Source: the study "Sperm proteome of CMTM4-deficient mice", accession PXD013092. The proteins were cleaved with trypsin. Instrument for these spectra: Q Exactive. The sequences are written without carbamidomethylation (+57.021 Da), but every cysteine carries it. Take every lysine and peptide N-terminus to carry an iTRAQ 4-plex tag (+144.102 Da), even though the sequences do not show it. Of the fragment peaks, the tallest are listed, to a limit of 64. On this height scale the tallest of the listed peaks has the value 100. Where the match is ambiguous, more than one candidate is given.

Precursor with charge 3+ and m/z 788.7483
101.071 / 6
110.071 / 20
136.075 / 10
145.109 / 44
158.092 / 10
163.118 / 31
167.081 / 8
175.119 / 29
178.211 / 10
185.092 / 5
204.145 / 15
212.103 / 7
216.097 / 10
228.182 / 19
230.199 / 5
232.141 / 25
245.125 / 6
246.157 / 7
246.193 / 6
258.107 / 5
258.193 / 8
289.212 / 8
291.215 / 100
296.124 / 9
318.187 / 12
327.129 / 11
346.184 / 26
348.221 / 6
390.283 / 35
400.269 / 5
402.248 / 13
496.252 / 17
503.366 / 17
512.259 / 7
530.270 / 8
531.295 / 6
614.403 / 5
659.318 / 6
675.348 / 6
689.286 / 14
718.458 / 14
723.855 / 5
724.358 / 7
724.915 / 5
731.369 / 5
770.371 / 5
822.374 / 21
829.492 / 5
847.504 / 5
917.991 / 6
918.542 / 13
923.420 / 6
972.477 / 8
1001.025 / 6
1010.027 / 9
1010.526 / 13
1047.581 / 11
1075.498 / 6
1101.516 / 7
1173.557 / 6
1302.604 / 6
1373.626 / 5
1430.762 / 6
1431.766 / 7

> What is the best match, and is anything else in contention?
SNPSEQEEKEAESQLVK (near certain)

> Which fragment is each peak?
imm Q = 101.071; tag ion = 145.109; int(PS-H2O) = 167.081; int(PS) = 185.092; a1 = 204.145; int(NP) = 212.103; int(SQ) = 216.097; b1 = 232.141; int(EQ) = 258.107; y1 = 291.215; a2 = 318.187; b2 = 346.184; y2 = 390.283; int(EK) = 402.248; y3 = 503.366; b4-H2O = 512.259; b4 = 530.270; y4-NH3 = 614.403; b5 = 659.318; y5 = 718.458; b10++ = 723.855; b10++ iso1 = 724.358; y10++ = 724.915; y6-H2O = 829.492; y6 = 847.504; y13++ = 917.991; y7 = 918.542; y15-H2O++ = 1001.025; y15++ = 1010.027; y15++ iso1 = 1010.526; y8 = 1047.581

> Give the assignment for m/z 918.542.
For m/z 918.542, the assignment is y7: the last 7 residues (AESQLVK), charge 1+.

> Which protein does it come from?
DnaJ homolog subfamily C member 3 (Dnajc3, Q91YW3), residues 134 to 150.

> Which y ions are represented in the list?
y1, y2, y3, y5, y6, y7, y8, y10, y13 and y15.

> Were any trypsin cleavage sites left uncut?
The peptide has 1, after K9.